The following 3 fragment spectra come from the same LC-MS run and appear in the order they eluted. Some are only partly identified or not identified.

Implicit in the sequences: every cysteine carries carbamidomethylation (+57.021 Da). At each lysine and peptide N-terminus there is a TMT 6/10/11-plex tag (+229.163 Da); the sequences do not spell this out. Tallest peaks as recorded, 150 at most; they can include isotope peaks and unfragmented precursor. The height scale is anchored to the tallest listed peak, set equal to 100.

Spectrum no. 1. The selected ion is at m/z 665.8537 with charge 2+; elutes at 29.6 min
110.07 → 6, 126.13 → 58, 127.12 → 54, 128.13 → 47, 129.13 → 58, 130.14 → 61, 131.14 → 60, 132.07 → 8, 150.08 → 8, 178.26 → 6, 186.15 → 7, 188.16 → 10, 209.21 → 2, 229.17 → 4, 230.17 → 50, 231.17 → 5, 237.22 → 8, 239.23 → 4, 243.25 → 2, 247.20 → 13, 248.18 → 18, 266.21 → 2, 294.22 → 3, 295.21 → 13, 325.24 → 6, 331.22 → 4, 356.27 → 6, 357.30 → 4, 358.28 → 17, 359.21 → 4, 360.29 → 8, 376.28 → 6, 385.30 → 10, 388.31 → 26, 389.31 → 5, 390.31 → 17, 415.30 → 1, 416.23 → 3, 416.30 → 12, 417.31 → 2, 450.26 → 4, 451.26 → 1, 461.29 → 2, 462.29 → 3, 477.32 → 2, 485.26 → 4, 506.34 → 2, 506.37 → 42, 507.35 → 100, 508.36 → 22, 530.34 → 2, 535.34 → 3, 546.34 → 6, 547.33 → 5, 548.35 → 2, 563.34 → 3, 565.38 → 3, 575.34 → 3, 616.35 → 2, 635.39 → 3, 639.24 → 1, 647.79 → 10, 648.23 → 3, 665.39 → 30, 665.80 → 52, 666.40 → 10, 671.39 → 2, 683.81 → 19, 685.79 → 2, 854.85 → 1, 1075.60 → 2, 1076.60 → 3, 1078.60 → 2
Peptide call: EGS[Phospho]LTGTK
Confidence: more likely than not
Close rivals: EGSLT[Phospho]GTK - less likely
These differ only in where the modification sits.
Ions assigned for the leading candidate: 126.13 [reporter], 127.12 [reporter], 128.13 [reporter], 129.13 [reporter], 130.14 [reporter], 131.14 [reporter], 230.17 [intact tag], 231.17 [intact tag+i], 331.22 [a1], 359.21 [b1], 376.28 [y1], 416.23 [b2], 477.32 [y2], 485.26 [b3-H3PO4], 635.39 [y4]

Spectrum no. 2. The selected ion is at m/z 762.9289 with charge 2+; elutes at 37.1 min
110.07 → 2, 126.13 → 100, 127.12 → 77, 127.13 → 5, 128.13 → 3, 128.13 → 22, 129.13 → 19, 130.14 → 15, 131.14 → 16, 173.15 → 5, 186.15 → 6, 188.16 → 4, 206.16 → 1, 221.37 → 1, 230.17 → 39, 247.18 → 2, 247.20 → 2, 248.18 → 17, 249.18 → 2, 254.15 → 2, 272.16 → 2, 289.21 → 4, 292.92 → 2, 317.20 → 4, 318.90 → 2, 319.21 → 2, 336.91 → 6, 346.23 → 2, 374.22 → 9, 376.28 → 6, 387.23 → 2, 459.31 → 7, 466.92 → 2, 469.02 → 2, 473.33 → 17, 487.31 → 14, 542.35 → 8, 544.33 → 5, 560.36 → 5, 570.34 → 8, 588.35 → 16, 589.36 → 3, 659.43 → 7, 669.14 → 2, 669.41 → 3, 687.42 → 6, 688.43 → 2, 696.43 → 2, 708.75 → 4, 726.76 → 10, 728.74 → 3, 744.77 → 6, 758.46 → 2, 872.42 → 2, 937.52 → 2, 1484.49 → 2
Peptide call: SGLTVPT[Phospho]SPK
Confidence: about even
Close rivals: SGLTVPTS[Phospho]PK - less likely
These differ only in where the modification sits.
Ions assigned for the leading candidate: 126.13 [reporter], 127.12 [reporter], 127.13 [reporter], 128.13 [reporter], 128.13 [reporter], 129.13 [reporter], 130.14 [reporter], 131.14 [reporter], 230.17 [intact tag], 254.15 [internal GLT-H2O], 272.16 [internal GLT], 289.21 [a1], 317.20 [b1], 346.23 [a2], 374.22 [b2], 376.28 [y1], 459.31 [a3], 473.33 [y2], 487.31 [b3], 542.35 [y3-H2O], 560.36 [y3], 570.34 [b4-H2O], 588.35 [b4], 589.36 [b4+i], 659.43 [a5], 669.41 [b5-H2O], 687.42 [b5], 688.43 [b5+i]

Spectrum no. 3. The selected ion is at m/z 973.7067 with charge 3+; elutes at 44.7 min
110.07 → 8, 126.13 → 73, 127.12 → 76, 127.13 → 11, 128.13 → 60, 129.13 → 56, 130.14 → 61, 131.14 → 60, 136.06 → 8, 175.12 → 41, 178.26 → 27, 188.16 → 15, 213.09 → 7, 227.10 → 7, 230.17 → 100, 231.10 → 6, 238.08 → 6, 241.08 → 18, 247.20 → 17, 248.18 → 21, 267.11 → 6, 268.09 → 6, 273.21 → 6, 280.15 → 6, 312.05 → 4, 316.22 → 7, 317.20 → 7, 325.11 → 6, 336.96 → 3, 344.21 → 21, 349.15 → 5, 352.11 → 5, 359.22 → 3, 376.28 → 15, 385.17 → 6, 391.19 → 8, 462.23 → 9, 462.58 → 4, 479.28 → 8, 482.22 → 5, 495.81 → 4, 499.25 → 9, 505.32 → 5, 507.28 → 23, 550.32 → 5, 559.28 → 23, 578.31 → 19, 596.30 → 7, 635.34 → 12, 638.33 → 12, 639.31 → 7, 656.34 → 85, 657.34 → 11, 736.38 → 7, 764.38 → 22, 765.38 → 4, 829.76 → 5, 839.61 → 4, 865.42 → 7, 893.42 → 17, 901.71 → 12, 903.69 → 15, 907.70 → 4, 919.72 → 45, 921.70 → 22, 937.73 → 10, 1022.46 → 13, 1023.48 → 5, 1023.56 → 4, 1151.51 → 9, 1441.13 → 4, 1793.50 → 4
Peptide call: NYAGEEEEEGSGS[Phospho]S[Phospho]EGFDPPATDR
Confidence: less likely
Close rivals: NYAGEEEEEGS[Phospho]GSS[Phospho]EGFDPPATDR - less likely; NYAGEEEEEGS[Phospho]GS[Phospho]SEGFDPPATDR - less likely
These differ only in where the modification sits.
Ions assigned for the leading candidate: 126.13 [reporter], 127.12 [reporter], 127.13 [reporter], 128.13 [reporter], 129.13 [reporter], 130.14 [reporter], 131.14 [reporter], 175.12 [y1], 213.09 [internal DP], 230.17 [intact tag], 280.15 [y5^2], 316.22 [a1], 344.21 [b1], 385.17 [internal PATD], 391.19 [y3], 462.23 [y4], 479.28 [a2], 482.22 [internal PPATD], 507.28 [b2], 550.32 [a3], 559.28 [y5], 578.31 [b3], 635.34 [b4], 638.33 [y6-H2O], 639.31 [y6-NH3], 656.34 [y6], 657.34 [y6+i], 736.38 [a5], 764.38 [b5], 765.38 [b5+i], 865.42 [a6], 893.42 [b6], 1022.46 [b7], 1151.51 [b8]

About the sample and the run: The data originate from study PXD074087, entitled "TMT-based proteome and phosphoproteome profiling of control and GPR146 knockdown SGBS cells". organism=Homo sapiens. Conditions of this sample: strain: SGBS; material: preadipocyte cells; extract: TiO2-enriched phosphopeptides; multiplexed conditions: control and GPR146 knockdown, 3 replicates each. Digest: trypsin. Precursors were fragmented using HCD; instrument: Orbitrap Fusion Lumos.